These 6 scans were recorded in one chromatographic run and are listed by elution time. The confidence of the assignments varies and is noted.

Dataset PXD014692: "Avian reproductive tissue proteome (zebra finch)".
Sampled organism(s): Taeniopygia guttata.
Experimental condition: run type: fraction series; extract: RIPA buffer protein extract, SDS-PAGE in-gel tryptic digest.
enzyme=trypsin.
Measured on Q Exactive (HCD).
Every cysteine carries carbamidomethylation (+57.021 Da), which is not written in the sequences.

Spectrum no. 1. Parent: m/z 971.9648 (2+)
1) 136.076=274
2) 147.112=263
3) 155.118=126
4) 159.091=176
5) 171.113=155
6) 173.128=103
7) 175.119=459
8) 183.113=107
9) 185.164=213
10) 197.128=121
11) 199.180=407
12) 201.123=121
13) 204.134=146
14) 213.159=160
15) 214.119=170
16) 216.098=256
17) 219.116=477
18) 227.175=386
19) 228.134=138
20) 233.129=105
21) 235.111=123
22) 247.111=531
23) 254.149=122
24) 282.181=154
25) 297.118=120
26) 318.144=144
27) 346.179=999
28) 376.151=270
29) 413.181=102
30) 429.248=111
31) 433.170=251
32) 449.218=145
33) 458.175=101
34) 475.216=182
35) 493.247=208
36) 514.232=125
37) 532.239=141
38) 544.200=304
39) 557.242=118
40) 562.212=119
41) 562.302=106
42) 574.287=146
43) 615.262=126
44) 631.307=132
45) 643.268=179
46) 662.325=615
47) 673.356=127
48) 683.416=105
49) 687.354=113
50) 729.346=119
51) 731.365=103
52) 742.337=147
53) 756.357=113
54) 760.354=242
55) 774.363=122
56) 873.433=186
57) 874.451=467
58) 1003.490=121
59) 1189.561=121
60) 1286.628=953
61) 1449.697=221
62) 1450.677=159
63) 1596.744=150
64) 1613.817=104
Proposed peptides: {"M(ox)VVFYPWEPTSAEELK at M+1": "secure, 99%"}
Modified residues: oxidation on M1
Protein: Beta-mannosidase (MANBA, H0YZQ4)
Organism: Taeniopygia guttata
Order not shown by the fragments: M1-V2, P9-L15
Peak labels:
1) 136.076=274 "Imm-Y"
2) 147.112=263 "y1"
3) 155.118=126 "?"
4) 159.091=176 "Imm-W"
5) 171.113=155 "?"
6) 173.128=103 "?"
7) 175.119=459 "?"
8) 183.113=107 "b2-64"
9) 185.164=213 "?"
10) 197.128=121 "?"
11) 199.180=407 "?"
12) 201.123=121 "?"
13) 204.134=146 "?"
14) 213.159=160 "?"
15) 214.119=170 "?"
16) 216.098=256 "?"
17) 219.116=477 "a2"
18) 227.175=386 "?"
19) 228.134=138 "?"
20) 233.129=105 "?"
21) 235.111=123 "?"
22) 247.111=531 "b2"
23) 254.149=122 "?"
24) 282.181=154 "b3-64"
25) 297.118=120 "?"
26) 318.144=144 "?"
27) 346.179=999 "b3"
28) 376.151=270 "?"
29) 413.181=102 "int PWE"
30) 429.248=111 "b4-64"
31) 433.170=251 "?"
32) 449.218=145 "?"
33) 458.175=101 "?"
34) 475.216=182 "?"
35) 493.247=208 "b4"
36) 514.232=125 "int WEPT"
37) 532.239=141 "?"
38) 544.200=304 "?"
39) 557.242=118 "?"
40) 562.212=119 "?"
41) 562.302=106 "?"
42) 574.287=146 "?"
43) 615.262=126 "int PTSAEE"
44) 631.307=132 "?"
45) 643.268=179 "?"
46) 662.325=615 "?"
47) 673.356=127 "?"
48) 683.416=105 "?"
49) 687.354=113 "?"
50) 729.346=119 "?"
51) 731.365=103 "?"
52) 742.337=147 "?"
53) 756.357=113 "?"
54) 760.354=242 "?"
55) 774.363=122 "?"
56) 873.433=186 "?"
57) 874.451=467 "y8"
58) 1003.490=121 "y9"
59) 1189.561=121 "y10"
60) 1286.628=953 "y11"
61) 1449.697=221 "y12"
62) 1450.677=159 "?"
63) 1596.744=150 "y13"
64) 1613.817=104 "?"

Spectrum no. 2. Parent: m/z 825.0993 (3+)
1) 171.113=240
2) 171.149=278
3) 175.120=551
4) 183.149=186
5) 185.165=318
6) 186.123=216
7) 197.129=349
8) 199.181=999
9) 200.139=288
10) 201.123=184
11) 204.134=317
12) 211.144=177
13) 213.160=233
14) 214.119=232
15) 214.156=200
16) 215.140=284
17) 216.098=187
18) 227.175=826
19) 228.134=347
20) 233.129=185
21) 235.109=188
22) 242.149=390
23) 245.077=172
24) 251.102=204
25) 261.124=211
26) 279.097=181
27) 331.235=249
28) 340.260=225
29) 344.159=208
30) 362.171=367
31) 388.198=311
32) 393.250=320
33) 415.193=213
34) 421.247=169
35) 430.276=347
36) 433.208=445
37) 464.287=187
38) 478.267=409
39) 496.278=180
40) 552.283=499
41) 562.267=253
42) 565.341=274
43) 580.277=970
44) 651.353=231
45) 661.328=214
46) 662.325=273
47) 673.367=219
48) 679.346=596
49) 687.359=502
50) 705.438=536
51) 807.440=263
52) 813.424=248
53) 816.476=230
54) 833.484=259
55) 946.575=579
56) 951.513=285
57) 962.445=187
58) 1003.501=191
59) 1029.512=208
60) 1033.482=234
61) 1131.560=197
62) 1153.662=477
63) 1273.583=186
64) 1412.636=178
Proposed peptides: {"VVGLHM(ox)QGLGCDEILQGFAVAIK at M+2": "probable, 85%"}
Modified residues: oxidation on M6
Protein: Glutathione reductase (GSR, A0A674GBD3)
Organism: Taeniopygia guttata
Order not shown by the fragments: V1-L9, G10-E13, G17-V20, A21-K23
Peak labels:
1) 171.113=240 "?"
2) 171.149=278 "a2"
3) 175.120=551 "?"
4) 183.149=186 "?"
5) 185.165=318 "?"
6) 186.123=216 "?"
7) 197.129=349 "?"
8) 199.181=999 "?"
9) 200.139=288 "?"
10) 201.123=184 "?"
11) 204.134=317 "?"
12) 211.144=177 "?"
13) 213.160=233 "?"
14) 214.119=232 "?"
15) 214.156=200 "?"
16) 215.140=284 "?"
17) 216.098=187 "?"
18) 227.175=826 "?"
19) 228.134=347 "?"
20) 233.129=185 "?"
21) 235.109=188 "?"
22) 242.149=390 "?"
23) 245.077=172 "?"
24) 251.102=204 "?"
25) 261.124=211 "?"
26) 279.097=181 "?"
27) 331.235=249 "y3"
28) 340.260=225 "?"
29) 344.159=208 "?"
30) 362.171=367 "?"
31) 388.198=311 "?"
32) 393.250=320 "?"
33) 415.193=213 "?"
34) 421.247=169 "?"
35) 430.276=347 "?"
36) 433.208=445 "?"
37) 464.287=187 "?"
38) 478.267=409 "?"
39) 496.278=180 "?"
40) 552.283=499 "?"
41) 562.267=253 "?"
42) 565.341=274 "?"
43) 580.277=970 "?"
44) 651.353=231 "?"
45) 661.328=214 "?"
46) 662.325=273 "?"
47) 673.367=219 "?"
48) 679.346=596 "?"
49) 687.359=502 "?"
50) 705.438=536 "y7"
51) 807.440=263 "?"
52) 813.424=248 "?"
53) 816.476=230 "?"
54) 833.484=259 "y8"
55) 946.575=579 "y9"
56) 951.513=285 "b9"
57) 962.445=187 "?"
58) 1003.501=191 "?"
59) 1029.512=208 "?"
60) 1033.482=234 "?"
61) 1131.560=197 "?"
62) 1153.662=477 "?"
63) 1273.583=186 "?"
64) 1412.636=178 "b13"

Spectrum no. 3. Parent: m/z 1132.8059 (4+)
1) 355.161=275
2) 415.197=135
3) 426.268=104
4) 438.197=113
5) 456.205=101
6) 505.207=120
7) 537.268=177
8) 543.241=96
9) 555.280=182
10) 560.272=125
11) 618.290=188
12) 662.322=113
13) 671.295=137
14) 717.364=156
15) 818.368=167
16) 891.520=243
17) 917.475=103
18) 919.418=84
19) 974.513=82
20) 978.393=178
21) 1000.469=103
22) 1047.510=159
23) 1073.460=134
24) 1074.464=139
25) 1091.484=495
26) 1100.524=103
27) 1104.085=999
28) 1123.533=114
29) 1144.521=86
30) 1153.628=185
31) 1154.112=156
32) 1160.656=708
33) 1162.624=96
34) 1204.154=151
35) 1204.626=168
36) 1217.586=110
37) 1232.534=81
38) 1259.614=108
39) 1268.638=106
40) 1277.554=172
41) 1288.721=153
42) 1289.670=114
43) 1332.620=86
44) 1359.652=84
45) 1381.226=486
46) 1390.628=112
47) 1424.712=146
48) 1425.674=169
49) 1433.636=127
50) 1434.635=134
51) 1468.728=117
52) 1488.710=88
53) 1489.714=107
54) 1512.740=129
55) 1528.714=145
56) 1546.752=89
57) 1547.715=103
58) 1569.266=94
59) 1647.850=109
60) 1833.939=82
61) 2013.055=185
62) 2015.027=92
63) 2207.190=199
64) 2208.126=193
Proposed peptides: {"VQADEQFCIWLDSSSPEQTVPYLWTEEKPATPIGQAIHR at M+1": "probable, 90%"}
Modified residues: only the fixed ones
Protein: Dynein heavy chain, cytosolic (DYNC1H1, H0ZRE3)
Organism: Taeniopygia guttata
Order not shown by the fragments: V1-E5, D12-S14, P16-Q18, P21-L23, T25-K28, P29-T31, P32-R39
Peak labels:
1) 355.161=275 "int PEQ"
2) 415.197=135 "int WLD"
3) 426.268=104 "?"
4) 438.197=113 "?"
5) 456.205=101 "?"
6) 505.207=120 "?"
7) 537.268=177 "?"
8) 543.241=96 "b5"
9) 555.280=182 "int PEQTV"
10) 560.272=125 "?"
11) 618.290=188 "?"
12) 662.322=113 "?"
13) 671.295=137 "b6"
14) 717.364=156 "?"
15) 818.368=167 "b7"
16) 891.520=243 "y8"
17) 917.475=103 "y16(2+)"
18) 919.418=84 "?"
19) 974.513=82 "?"
20) 978.393=178 "b8"
21) 1000.469=103 "?"
22) 1047.510=159 "?"
23) 1073.460=134 "b9-18"
24) 1074.464=139 "b9-17"
25) 1091.484=495 "b9"
26) 1100.524=103 "?"
27) 1104.085=999 "y19(2+)"
28) 1123.533=114 "?"
29) 1144.521=86 "?"
30) 1153.628=185 "y20(2+)"
31) 1154.112=156 "?"
32) 1160.656=708 "y11"
33) 1162.624=96 "?"
34) 1204.154=151 "y21(2+)"
35) 1204.626=168 "?"
36) 1217.586=110 "?"
37) 1232.534=81 "?"
38) 1259.614=108 "?"
39) 1268.638=106 "?"
40) 1277.554=172 "b10"
41) 1288.721=153 "?"
42) 1289.670=114 "?"
43) 1332.620=86 "?"
44) 1359.652=84 "?"
45) 1381.226=486 "y24(2+)"
46) 1390.628=112 "b11"
47) 1424.712=146 "y25(2+)"
48) 1425.674=169 "?"
49) 1433.636=127 "?"
50) 1434.635=134 "?"
51) 1468.728=117 "?"
52) 1488.710=88 "?"
53) 1489.714=107 "?"
54) 1512.740=129 "?"
55) 1528.714=145 "?"
56) 1546.752=89 "?"
57) 1547.715=103 "?"
58) 1569.266=94 "y28(2+)"
59) 1647.850=109 "y15"
60) 1833.939=82 "y16"
61) 2013.055=185 "?"
62) 2015.027=92 "?"
63) 2207.190=199 "y19"
64) 2208.126=193 "?"

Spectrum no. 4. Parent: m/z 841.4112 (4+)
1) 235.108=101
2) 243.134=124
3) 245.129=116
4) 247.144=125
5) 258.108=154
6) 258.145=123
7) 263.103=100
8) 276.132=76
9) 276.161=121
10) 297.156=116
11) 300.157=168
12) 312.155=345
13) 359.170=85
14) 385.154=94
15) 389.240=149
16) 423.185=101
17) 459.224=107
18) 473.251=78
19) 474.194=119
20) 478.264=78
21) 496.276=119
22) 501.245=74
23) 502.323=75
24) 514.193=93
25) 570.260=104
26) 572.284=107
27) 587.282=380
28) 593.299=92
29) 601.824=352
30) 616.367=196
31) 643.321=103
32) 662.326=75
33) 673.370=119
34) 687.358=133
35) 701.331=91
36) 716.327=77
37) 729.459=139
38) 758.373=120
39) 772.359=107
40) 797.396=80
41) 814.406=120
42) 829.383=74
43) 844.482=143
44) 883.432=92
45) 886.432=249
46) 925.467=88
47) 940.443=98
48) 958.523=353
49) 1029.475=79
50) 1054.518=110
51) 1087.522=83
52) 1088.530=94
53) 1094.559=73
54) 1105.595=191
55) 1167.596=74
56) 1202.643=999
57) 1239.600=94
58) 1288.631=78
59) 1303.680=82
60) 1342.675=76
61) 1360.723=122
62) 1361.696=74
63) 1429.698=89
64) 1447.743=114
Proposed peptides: {"GLEPVDFQPQAGFAAEGAESGTPFNDINLLEK at M+1": "secure, 98%"}
Modified residues: none
Protein: CXXC motif containing zinc binding protein (CZIB, B5G1B4)
Organism: Taeniopygia guttata
Order not shown by the fragments: G1-E3, P4-V5, D6-F7, P9-G12, F13-E19, L30-K32
Peak labels:
1) 235.108=101 "int DF-28"
2) 243.134=124 "int LE"
3) 245.129=116 "int PF"
4) 247.144=125 "?"
5) 258.108=154 "int AEG"
6) 258.145=123 "y2-18"
7) 263.103=100 "int DF"
8) 276.132=76 "?"
9) 276.161=121 "?"
10) 297.156=116 "int PQA"
11) 300.157=168 "b3"
12) 312.155=345 "int PVD"
13) 359.170=85 "int PFN"
14) 385.154=94 "?"
15) 389.240=149 "y3"
16) 423.185=101 "?"
17) 459.224=107 "int PVDF"
18) 473.251=78 "?"
19) 474.194=119 "?"
20) 478.264=78 "b5-18"
21) 496.276=119 "b5"
22) 501.245=74 "int FQPQ"
23) 502.323=75 "y4"
24) 514.193=93 "?"
25) 570.260=104 "?"
26) 572.284=107 "int PQAGFA"
27) 587.282=380 "int PVDFQ"
28) 593.299=92 "b6-18"
29) 601.824=352 "y10(2+)"
30) 616.367=196 "y5"
31) 643.321=103 "?"
32) 662.326=75 "?"
33) 673.370=119 "?"
34) 687.358=133 "?"
35) 701.331=91 "int PFNDIN"
36) 716.327=77 "?"
37) 729.459=139 "y6"
38) 758.373=120 "b7"
39) 772.359=107 "?"
40) 797.396=80 "?"
41) 814.406=120 "?"
42) 829.383=74 "?"
43) 844.482=143 "y7"
44) 883.432=92 "?"
45) 886.432=249 "b8"
46) 925.467=88 "?"
47) 940.443=98 "?"
48) 958.523=353 "y8"
49) 1029.475=79 "?"
50) 1054.518=110 "?"
51) 1087.522=83 "?"
52) 1088.530=94 "?"
53) 1094.559=73 "?"
54) 1105.595=191 "y9"
55) 1167.596=74 "?"
56) 1202.643=999 "y10"
57) 1239.600=94 "b12"
58) 1288.631=78 "?"
59) 1303.680=82 "y11"
60) 1342.675=76 "?"
61) 1360.723=122 "y12"
62) 1361.696=74 "?"
63) 1429.698=89 "?"
64) 1447.743=114 "y13"

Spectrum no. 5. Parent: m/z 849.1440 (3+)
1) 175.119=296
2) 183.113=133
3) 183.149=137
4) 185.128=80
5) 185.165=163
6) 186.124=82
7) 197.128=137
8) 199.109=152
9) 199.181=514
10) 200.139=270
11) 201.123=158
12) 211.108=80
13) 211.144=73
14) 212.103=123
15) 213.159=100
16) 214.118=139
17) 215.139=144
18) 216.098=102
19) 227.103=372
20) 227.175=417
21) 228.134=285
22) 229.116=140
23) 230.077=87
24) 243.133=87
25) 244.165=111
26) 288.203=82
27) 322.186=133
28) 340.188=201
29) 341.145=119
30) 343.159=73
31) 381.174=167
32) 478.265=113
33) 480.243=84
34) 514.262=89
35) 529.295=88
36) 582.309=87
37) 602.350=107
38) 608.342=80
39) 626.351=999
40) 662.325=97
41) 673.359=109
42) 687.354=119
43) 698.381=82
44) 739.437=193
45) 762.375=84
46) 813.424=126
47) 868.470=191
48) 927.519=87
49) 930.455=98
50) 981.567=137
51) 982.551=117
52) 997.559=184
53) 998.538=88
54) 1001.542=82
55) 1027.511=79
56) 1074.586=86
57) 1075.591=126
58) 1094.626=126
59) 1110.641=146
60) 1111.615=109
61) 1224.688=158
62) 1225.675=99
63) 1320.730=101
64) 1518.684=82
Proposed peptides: {"ELDIKDVIAINPELLELPPADVK at M+1": "probable, 95%"}
Modified residues: none
Protein: Kinesin-like protein (KIF2C, A0A674GNA9)
Organism: Taeniopygia guttata
Order not shown by the fragments: E1-L2, D3-V7, I8-A9, P12-E13, P19-K23
Peak labels:
1) 175.119=296 "?"
2) 183.113=133 "?"
3) 183.149=137 "?"
4) 185.128=80 "?"
5) 185.165=163 "?"
6) 186.124=82 "?"
7) 197.128=137 "?"
8) 199.109=152 "?"
9) 199.181=514 "?"
10) 200.139=270 "?"
11) 201.123=158 "?"
12) 211.108=80 "?"
13) 211.144=73 "?"
14) 212.103=123 "?"
15) 213.159=100 "?"
16) 214.118=139 "?"
17) 215.139=144 "a2"
18) 216.098=102 "?"
19) 227.103=372 "?"
20) 227.175=417 "?"
21) 228.134=285 "?"
22) 229.116=140 "?"
23) 230.077=87 "?"
24) 243.133=87 "b2"
25) 244.165=111 "?"
26) 288.203=82 "?"
27) 322.186=133 "?"
28) 340.188=201 "int PEL"
29) 341.145=119 "int NPE"
30) 343.159=73 "?"
31) 381.174=167 "int PPAD"
32) 478.265=113 "?"
33) 480.243=84 "int PPADV"
34) 514.262=89 "?"
35) 529.295=88 "y5"
36) 582.309=87 "b5-17"
37) 602.350=107 "?"
38) 608.342=80 "y6-18"
39) 626.351=999 "y6"
40) 662.325=97 "?"
41) 673.359=109 "?"
42) 687.354=119 "?"
43) 698.381=82 "?"
44) 739.437=193 "y7"
45) 762.375=84 "?"
46) 813.424=126 "b7"
47) 868.470=191 "y8"
48) 927.519=87 "?"
49) 930.455=98 "?"
50) 981.567=137 "y9"
51) 982.551=117 "?"
52) 997.559=184 "b9"
53) 998.538=88 "?"
54) 1001.542=82 "?"
55) 1027.511=79 "?"
56) 1074.586=86 "?"
57) 1075.591=126 "?"
58) 1094.626=126 "y10"
59) 1110.641=146 "b10"
60) 1111.615=109 "?"
61) 1224.688=158 "b11"
62) 1225.675=99 "?"
63) 1320.730=101 "y12"
64) 1518.684=82 "?"

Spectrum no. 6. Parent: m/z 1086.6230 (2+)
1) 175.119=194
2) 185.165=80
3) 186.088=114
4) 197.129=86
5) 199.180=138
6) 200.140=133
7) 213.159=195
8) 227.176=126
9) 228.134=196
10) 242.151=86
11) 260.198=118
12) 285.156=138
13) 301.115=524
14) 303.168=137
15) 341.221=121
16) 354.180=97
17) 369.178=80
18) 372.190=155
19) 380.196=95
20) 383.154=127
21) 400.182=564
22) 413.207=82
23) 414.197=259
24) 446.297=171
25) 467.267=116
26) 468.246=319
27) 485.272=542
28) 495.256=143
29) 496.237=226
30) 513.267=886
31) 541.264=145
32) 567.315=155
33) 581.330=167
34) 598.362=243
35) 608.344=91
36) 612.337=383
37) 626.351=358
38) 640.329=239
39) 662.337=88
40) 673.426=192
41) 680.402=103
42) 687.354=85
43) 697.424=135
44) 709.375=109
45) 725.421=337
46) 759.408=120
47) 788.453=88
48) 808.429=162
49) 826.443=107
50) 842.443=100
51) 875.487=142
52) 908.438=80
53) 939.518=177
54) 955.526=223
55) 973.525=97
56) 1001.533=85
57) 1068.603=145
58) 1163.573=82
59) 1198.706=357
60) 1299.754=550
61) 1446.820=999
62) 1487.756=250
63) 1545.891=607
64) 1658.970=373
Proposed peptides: {"LNGQ(deam)VLVFTLPLSDQVSVIK at M+1": "favoured, 70%", "LN(deam)GQVLVFTLPLSDQVSVIK at M+1": "outside chance, 20%"}
Protein: Splicing factor 3A subunit 1 (SF3A1, H0ZJW6)
Organism: Taeniopygia guttata
Peak labels, taking the likeliest candidate:
1) 175.119=194 "?"
2) 185.165=80 "int VL-28"
3) 186.088=114 "?"
4) 197.129=86 "?"
5) 199.180=138 "?"
6) 200.140=133 "a2"
7) 213.159=195 "int VL"
8) 227.176=126 "?"
9) 228.134=196 "b2"
10) 242.151=86 "?"
11) 260.198=118 "y2"
12) 285.156=138 "b3"
13) 301.115=524 "int NGQ(deam)"
14) 303.168=137 "?"
15) 341.221=121 "?"
16) 354.180=97 "?"
17) 369.178=80 "?"
18) 372.190=155 "?"
19) 380.196=95 "?"
20) 383.154=127 "?"
21) 400.182=564 "int NGQ(deam)V"
22) 413.207=82 "?"
23) 414.197=259 "b4"
24) 446.297=171 "y4"
25) 467.267=116 "?"
26) 468.246=319 "?"
27) 485.272=542 "a5"
28) 495.256=143 "b5-18"
29) 496.237=226 "b5-17"
30) 513.267=886 "b5"
31) 541.264=145 "int PLSDQ"
32) 567.315=155 "?"
33) 581.330=167 "?"
34) 598.362=243 "?"
35) 608.344=91 "b6-18"
36) 612.337=383 "?"
37) 626.351=358 "b6"
38) 640.329=239 "int PLSDQV"
39) 662.337=88 "?"
40) 673.426=192 "y6"
41) 680.402=103 "?"
42) 687.354=85 "?"
43) 697.424=135 "a7"
44) 709.375=109 "?"
45) 725.421=337 "b7"
46) 759.408=120 "?"
47) 788.453=88 "y7"
48) 808.429=162 "?"
49) 826.443=107 "?"
50) 842.443=100 "?"
51) 875.487=142 "y8"
52) 908.438=80 "?"
53) 939.518=177 "?"
54) 955.526=223 "b9-18"
55) 973.525=97 "?"
56) 1001.533=85 "?"
57) 1068.603=145 "b10-18"
58) 1163.573=82 "?"
59) 1198.706=357 "y11"
60) 1299.754=550 "y12"
61) 1446.820=999 "y13"
62) 1487.756=250 "?"
63) 1545.891=607 "y14"
64) 1658.970=373 "y15"